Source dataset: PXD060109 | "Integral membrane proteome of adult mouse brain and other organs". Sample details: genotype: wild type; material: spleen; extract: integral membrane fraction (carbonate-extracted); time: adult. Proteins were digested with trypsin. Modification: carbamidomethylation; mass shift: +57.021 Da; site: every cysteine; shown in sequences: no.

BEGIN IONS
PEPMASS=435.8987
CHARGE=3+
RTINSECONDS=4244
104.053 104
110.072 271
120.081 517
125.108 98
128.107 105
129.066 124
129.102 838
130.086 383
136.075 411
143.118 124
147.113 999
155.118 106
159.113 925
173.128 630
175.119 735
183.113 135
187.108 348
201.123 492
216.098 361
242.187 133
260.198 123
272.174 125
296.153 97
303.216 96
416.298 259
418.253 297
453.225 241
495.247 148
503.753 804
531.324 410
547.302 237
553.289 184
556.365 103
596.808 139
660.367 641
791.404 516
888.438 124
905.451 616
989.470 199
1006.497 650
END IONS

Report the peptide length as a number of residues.
11 residues in total.

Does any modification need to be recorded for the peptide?
Modifications to report: none.

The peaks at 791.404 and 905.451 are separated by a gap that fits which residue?
For a gap of 114.047, the match is asparagine (N), with residue mass 114.043.

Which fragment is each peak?
- Imm-M, 104.05
- SV-28 internal, 159.11
- a2, 173.13
- y1, 175.12
- b2-18, 183.11
- SV internal, 187.11
- b2, 201.12
- TN internal, 216.10
- LK internal, 242.19
- y2, 303.22
- y3, 416.30
- y7(2+), 453.23
- y8(2+), 503.75
- y4, 531.32
- y9(2+), 553.29
- y10(2+), 596.81
- y5, 660.37
- y6, 791.40
- y7, 905.45
- y8-17, 989.47
- y8, 1006.50

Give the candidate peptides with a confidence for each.
LSVTNMEDLKR [0.99]

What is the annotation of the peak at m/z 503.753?
The peak at m/z 503.753 is y8(2+): the last 8 residues (TNMEDLKR), charge 2+.

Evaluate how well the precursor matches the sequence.
-1.2 ppm, based on a calculated m/z of 435.8992.